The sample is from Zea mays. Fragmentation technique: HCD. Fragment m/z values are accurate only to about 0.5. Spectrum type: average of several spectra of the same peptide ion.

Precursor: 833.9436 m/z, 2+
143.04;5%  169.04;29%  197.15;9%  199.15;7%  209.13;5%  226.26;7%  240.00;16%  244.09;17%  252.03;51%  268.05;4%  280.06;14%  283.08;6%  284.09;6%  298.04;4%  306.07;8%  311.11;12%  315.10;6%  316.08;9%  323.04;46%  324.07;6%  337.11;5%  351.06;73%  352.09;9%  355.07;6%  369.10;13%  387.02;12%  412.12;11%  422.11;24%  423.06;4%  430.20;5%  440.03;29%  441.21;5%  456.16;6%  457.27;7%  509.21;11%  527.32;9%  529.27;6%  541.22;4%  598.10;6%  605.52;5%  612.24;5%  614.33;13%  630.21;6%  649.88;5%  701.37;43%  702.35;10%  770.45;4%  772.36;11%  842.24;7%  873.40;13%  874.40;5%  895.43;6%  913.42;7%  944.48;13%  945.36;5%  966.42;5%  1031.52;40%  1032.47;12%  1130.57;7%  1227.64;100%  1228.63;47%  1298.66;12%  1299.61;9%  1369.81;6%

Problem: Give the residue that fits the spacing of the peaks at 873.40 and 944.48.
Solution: A residue mass of 71.04, that of alanine (A), matches the observed gap of 71.08.

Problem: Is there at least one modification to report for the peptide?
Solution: No modification to report.

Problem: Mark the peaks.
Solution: 244.09 [y2], 315.10 [y3], 457.27 [y5], 701.37 [y7], 772.36 [y8], 873.40 [y9], 944.48 [y10], 1031.52 [y11], 1130.57 [y12], 1227.64 [y13], 614.33 [y13++], 1298.66 [y14], 649.88 [y14++], 1369.81 [y15], 298.04 [b3], 369.10 [b4], 440.03 [b5], 895.43 [b10], 966.42 [b11], 209.13 [b2-H2O], 280.06 [b3-H2O], 351.06 [b4-H2O], 422.11 [b5-H2O], 199.15 [a2], 412.12 [a5], 509.21 [a6], 352.09 [b4-H2O isotope], 423.06 [b5-H2O isotope], 441.21 [b5 isotope], 702.35 [y7 isotope], 874.40 [y9 isotope], 945.36 [y10 isotope], 1032.47 [y11 isotope], 1228.63 [y13 isotope], 1299.61 [y14 isotope]

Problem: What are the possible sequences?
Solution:
#1 EPAAAPVSATAPFAAAPK | 0.99

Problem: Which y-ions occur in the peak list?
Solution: y2, y3, y5, y7, y8, y9, y10, y11, y12, y13, y14 and y15.

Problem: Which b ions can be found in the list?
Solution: b3, b4, b5, b10 and b11.

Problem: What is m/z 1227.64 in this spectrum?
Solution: m/z 1227.64 is due to y13, that is, the last 13 residues (PVSATAPFAAAPK), charge 1+.